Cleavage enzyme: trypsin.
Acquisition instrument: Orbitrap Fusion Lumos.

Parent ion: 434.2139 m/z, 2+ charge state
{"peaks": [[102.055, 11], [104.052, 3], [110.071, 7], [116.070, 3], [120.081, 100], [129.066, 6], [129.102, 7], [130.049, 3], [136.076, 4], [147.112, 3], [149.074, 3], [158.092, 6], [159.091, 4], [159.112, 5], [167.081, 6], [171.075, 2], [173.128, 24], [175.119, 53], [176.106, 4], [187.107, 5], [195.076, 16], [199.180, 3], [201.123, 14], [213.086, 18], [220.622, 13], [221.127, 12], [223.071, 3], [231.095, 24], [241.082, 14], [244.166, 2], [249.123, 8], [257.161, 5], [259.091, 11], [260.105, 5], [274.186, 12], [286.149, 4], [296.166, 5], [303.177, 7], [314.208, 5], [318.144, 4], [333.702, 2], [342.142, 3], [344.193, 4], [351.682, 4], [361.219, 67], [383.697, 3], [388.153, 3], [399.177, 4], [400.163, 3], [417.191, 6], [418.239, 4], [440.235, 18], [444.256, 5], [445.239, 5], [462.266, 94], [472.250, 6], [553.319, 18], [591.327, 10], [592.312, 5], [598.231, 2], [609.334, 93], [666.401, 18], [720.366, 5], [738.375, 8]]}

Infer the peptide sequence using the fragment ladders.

Charge 2+ and m/z 434.2139 put the neutral mass of the precursor at 866.413 Da.

Take water plus a proton (19.018) as the start and read the y series from the C-terminus:
y1 175.119: +156.101 = R
y2 274.186: +99.067 = V
y3 361.219: +87.033 = S
y4 462.266: +101.047 = T
y5 609.334: +147.068 = F
y6 738.375: +129.041 = E
Step from the last y ion to MH+: 129.05 = E

Peptide: EEFTSVR | calculated mass: 866.413 Da.

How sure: very strong
Peaks accounted for:
| m/z | ion |
|---|---|
| 102.055 | a1 |
| 120.081 | imm(F) |
| 158.092 | y1-NH3 |
| 159.112 | internal SV-CO |
| 175.119 | y1 |
| 187.107 | internal SV |
| 221.127 | internal FT-CO |
| 231.095 | a2 |
| 241.082 | b2-H2O |
| 249.123 | internal FT |
| 257.161 | y2-NH3 |
| 259.091 | b2 |
| 274.186 | y2 |
| 296.166 | y5-H2O^2+ |
| 344.193 | y3-NH3 |
| 361.219 | y3 |
| 388.153 | b3-H2O |
| 444.256 | y4-H2O |
| 445.239 | y4-NH3 |
| 462.266 | y4 |
| 591.327 | y5-H2O |
| 592.312 | y5-NH3 |
| 609.334 | y5 |
| 720.366 | y6-H2O |
| 738.375 | y6 |